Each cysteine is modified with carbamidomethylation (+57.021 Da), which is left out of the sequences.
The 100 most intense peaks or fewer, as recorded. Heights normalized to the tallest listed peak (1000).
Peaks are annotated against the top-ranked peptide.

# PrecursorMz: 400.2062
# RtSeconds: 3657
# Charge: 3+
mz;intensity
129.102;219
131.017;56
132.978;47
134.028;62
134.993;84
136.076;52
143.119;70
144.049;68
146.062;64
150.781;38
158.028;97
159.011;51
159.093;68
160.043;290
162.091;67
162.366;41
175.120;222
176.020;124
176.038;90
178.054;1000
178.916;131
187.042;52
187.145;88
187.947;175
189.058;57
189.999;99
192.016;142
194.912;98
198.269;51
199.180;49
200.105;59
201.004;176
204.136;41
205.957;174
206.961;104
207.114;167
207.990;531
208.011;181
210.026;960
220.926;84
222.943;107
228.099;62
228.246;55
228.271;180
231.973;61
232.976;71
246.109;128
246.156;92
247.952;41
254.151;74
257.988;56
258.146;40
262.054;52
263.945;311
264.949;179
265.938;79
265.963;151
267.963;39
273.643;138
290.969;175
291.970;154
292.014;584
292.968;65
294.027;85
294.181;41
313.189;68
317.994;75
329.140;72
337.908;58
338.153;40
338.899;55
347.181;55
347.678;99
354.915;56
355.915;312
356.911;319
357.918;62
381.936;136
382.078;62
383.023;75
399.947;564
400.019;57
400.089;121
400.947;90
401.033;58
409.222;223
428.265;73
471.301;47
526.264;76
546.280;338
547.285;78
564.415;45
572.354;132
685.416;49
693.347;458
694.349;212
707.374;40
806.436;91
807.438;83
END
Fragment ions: 175.12 y1, 246.16 y2, 409.22 y3, 546.28 y4, 273.64 y4^2, 693.35 y5, 347.18 y5^2, 806.44 y6, 526.26 y9^2, 207.11 a2, 136.08 imm. Y, 547.29 y4 13C, 694.35 y5 13C, 807.44 y6 13C
Interpretation: FSGTIFHYAR (almost certain, 99%)
Modified residues: none | Chemical formula: C57H79N15O14 | Monoisotopic mass: 1197.5931 Da | Mass error: +3.1 ppm | Intensity explained: 17% | Backbone bonds with an ion: 7 of 9 | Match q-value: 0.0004 | Observed mass: 1197.597 Da | Residues whose order the peaks leave open: S2-T4

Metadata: Organism: Temnothorax nylanderi. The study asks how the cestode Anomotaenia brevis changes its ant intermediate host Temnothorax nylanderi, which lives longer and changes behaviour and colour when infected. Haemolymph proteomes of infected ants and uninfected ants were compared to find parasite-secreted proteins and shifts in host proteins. Peptides were generated by digestion with trypsin. The mass spectrometer used was Q Exactive HF, with HCD as the fragmentation method.